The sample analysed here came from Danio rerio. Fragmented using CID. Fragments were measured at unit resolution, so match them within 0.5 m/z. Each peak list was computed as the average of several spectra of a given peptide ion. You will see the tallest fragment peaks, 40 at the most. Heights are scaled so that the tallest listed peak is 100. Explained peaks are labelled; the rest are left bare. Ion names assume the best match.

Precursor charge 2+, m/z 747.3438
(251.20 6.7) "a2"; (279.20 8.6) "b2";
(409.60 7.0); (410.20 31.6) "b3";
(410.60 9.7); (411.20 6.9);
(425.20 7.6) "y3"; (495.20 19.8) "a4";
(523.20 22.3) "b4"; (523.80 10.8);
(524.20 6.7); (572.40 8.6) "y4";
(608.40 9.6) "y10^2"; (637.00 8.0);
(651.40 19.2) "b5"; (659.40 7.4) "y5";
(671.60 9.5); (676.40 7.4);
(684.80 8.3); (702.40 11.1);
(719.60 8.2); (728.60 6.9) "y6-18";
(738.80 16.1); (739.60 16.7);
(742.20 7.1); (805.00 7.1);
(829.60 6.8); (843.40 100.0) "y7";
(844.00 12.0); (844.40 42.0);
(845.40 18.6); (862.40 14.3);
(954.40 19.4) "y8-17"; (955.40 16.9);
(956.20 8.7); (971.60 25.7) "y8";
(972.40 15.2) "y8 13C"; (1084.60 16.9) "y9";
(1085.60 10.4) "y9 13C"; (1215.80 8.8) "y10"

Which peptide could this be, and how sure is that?
MFMIQPSSFYDK
ID confidence: confident
Other contenders: none

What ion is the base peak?
It is y7 at m/z 843.40: the last 7 residues (PSSFYDK), charge 1+.

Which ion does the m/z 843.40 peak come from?
The annotation at m/z 843.40 is y7, which stands for the last 7 residues (PSSFYDK), charge 1+.

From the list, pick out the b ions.
b2, b3, b4 and b5.